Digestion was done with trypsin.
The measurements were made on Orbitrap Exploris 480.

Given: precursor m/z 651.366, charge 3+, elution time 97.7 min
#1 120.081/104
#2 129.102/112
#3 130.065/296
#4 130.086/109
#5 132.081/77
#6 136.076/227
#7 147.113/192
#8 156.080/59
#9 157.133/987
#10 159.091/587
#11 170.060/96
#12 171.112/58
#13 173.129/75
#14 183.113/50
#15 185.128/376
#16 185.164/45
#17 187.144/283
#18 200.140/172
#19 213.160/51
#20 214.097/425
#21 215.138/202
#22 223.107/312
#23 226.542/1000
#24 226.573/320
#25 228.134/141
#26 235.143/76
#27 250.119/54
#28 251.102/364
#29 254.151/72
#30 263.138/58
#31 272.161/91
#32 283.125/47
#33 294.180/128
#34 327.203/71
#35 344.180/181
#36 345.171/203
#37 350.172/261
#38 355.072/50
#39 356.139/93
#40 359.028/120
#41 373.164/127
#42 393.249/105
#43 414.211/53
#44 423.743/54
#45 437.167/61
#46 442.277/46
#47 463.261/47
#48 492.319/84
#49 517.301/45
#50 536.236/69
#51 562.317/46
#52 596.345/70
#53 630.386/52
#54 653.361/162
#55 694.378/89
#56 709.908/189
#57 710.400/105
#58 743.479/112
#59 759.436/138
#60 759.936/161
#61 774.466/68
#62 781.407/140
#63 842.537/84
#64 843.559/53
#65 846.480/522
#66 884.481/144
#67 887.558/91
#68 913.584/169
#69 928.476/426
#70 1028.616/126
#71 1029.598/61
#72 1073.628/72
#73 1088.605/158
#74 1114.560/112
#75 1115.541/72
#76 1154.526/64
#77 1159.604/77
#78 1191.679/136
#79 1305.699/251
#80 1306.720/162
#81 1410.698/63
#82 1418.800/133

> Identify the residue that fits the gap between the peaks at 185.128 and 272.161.
The gap is 87.033, which matches serine (S), residue mass 87.032.

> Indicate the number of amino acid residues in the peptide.
It contains 17 residues.

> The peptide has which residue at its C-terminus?
K, lysine.

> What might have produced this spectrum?
AISYVINYDAVIRDVLK 0.99

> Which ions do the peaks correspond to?
129.102 y1-18; 130.086 y1-17; 136.076 imm. Y; 147.113 y1; 157.133 a2; 185.128 b2; 254.151 b3-18; 272.161 b3; 327.203 internal VIN; 350.172 internal SYV; 596.345 y10(2+); 630.386 y5; 653.361 y11(2+); 709.908 y12(2+); 743.479 y6; 759.436 y13(2+); 759.936 y13(2+) M+1; 842.537 y7; 884.481 y15(2+); 913.584 y8; 1028.616 y9; 1191.679 y10; 1305.699 y11; 1418.800 y12
Looks chimeric with: WWFSSDVVFK, 2+, precursor 650.82. Ions: 294.180 y2; 373.164 b2; 393.249 y3; 492.319 y4; 694.378 y6; 781.407 y7; 928.476 y8; 1114.560 y9; 1154.526 b9